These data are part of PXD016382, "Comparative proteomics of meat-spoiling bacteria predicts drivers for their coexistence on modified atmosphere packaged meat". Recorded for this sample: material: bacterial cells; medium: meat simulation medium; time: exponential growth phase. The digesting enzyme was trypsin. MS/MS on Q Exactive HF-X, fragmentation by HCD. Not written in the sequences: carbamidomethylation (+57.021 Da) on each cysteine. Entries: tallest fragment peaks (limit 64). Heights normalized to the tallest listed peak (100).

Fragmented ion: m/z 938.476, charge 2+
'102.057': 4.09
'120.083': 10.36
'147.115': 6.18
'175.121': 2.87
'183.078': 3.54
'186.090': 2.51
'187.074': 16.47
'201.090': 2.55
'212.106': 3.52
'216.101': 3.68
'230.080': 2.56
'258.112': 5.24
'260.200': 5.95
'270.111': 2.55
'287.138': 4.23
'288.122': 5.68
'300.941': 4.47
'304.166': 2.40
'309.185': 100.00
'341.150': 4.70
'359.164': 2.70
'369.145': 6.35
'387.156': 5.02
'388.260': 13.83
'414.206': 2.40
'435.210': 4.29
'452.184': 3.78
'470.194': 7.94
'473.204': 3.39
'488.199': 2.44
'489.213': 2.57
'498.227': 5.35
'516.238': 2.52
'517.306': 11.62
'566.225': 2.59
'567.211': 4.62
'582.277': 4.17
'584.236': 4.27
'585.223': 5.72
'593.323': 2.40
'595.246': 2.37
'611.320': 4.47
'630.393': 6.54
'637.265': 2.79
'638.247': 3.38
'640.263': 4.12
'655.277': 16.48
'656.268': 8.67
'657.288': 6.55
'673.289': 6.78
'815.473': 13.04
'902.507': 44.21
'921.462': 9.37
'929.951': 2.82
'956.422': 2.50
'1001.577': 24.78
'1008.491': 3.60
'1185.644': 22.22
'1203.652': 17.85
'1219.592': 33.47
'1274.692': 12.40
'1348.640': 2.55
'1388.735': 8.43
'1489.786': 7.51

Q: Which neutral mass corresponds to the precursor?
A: Using (m/z − 1.00728) × 2, the mass is 1874.937 Da.

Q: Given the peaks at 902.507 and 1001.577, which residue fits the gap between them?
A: The step is 99.070; valine (V) has residue mass 99.068 and matches it.

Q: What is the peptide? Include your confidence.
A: EAGETNAW[+15.9949]VSGQIEGALK
Probability: 90%

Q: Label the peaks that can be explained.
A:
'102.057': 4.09 a1+
'120.083': 10.36 ?
'147.115': 6.18 y1+
'175.121': 2.87 ?
'183.078': 3.54 b2-H2O+
'186.090': 2.51 int(NA)
'187.074': 16.47 int(GE)
'201.090': 2.55 b2+
'212.106': 3.52 ?
'216.101': 3.68 int(TN)
'230.080': 2.56 ?
'258.112': 5.24 b3+
'260.200': 5.95 y2+
'270.111': 2.55 int(GET-H2O)
'287.138': 4.23 int(TNA)
'288.122': 5.68 int(GET)
'300.941': 4.47 ?
'304.166': 2.40 ?
'309.185': 100.00 ?
'341.150': 4.70 ?
'359.164': 2.70 a4+
'369.145': 6.35 b4-H2O+
'387.156': 5.02 b4+
'388.260': 13.83 y4+
'414.206': 2.40 ?
'435.210': 4.29 ?
'452.184': 3.78 ?
'470.194': 7.94 b5-H2O+
'473.204': 3.39 ?
'488.199': 2.44 ?
'489.213': 2.57 int(TNAW[+15.9949])
'498.227': 5.35 ?
'516.238': 2.52 ?
'517.306': 11.62 y5+
'566.225': 2.59 ?
'567.211': 4.62 ?
'582.277': 4.17 ?
'584.236': 4.27 b6-H2O+
'585.223': 5.72 b6-NH3+
'593.323': 2.40 y11-H2O++
'595.246': 2.37 ?
'611.320': 4.47 ?
'630.393': 6.54 y6+
'637.265': 2.79 ?
'638.247': 3.38 ?
'640.263': 4.12 ?
'655.277': 16.48 b7-H2O+
'656.268': 8.67 ?
'657.288': 6.55 ?
'673.289': 6.78 b7+
'815.473': 13.04 y8+
'902.507': 44.21 y9+
'921.462': 9.37 ?
'929.951': 2.82 precursor-NH3++
'956.422': 2.50 b9-H2O+
'1001.577': 24.78 y10+
'1008.491': 3.60 ?
'1185.644': 22.22 y11-H2O+
'1203.652': 17.85 y11+
'1219.592': 33.47 ?
'1274.692': 12.40 y12+
'1348.640': 2.55 ?
'1388.735': 8.43 y13+
'1489.786': 7.51 y14+

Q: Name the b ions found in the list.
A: b2, b3, b4 and b7.

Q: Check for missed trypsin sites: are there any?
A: No missed cleavages.

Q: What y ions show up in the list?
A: y1, y2, y4, y5, y6, y8, y9, y10, y11, y12, y13 and y14.

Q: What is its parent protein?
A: Triosephosphate isomerase (tpiA, A0AAW9K5N2, Carnobacterium maltaromaticum), residues 135 to 152.